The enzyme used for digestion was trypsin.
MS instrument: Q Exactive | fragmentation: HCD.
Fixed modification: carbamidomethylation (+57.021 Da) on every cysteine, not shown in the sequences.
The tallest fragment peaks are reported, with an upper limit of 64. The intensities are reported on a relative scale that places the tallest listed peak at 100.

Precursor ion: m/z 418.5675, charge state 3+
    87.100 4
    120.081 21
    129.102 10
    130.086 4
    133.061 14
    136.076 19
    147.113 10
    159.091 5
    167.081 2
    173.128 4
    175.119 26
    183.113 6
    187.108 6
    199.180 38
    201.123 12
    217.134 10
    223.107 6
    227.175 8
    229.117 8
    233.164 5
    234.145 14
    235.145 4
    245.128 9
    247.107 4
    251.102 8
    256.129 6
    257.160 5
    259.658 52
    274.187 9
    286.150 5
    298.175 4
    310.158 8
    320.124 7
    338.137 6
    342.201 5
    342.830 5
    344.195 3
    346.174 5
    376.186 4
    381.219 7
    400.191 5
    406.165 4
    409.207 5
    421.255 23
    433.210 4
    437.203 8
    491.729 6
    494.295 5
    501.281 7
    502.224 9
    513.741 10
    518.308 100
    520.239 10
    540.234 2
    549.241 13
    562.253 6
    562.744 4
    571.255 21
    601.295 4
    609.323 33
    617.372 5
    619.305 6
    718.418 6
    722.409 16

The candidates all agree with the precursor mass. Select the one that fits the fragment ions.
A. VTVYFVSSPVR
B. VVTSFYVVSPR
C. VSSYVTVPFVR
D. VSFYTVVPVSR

Final answer: C, VSSYVTVPFVR. Matched b and y ions per candidate: 3 for A, 1 for B, 9 for C and 2 for D.

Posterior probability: 99%
Fragment ions: 120.081 imm F; 136.076 imm Y; 173.128 int(VT-CO); 175.119 y1; 183.113 int(VT-H2O); 187.108 b2; 201.123 int(VT); 217.134 int(PF-CO); 223.107 int(SY-CO); 245.128 int(PF); 251.102 int(SY); 256.129 b3-H2O; 257.160 y2-NH3; 259.658 y4 2+; 274.187 y2; 298.175 int(TVP); 320.124 int(SSY-H2O); 338.137 int(SSY); 344.195 int(VPF); 409.207 a4; 421.255 y3; 437.203 b4; 501.281 y4-NH3; 518.308 y4; 617.372 y5; 619.305 b6-H2O; 718.418 y6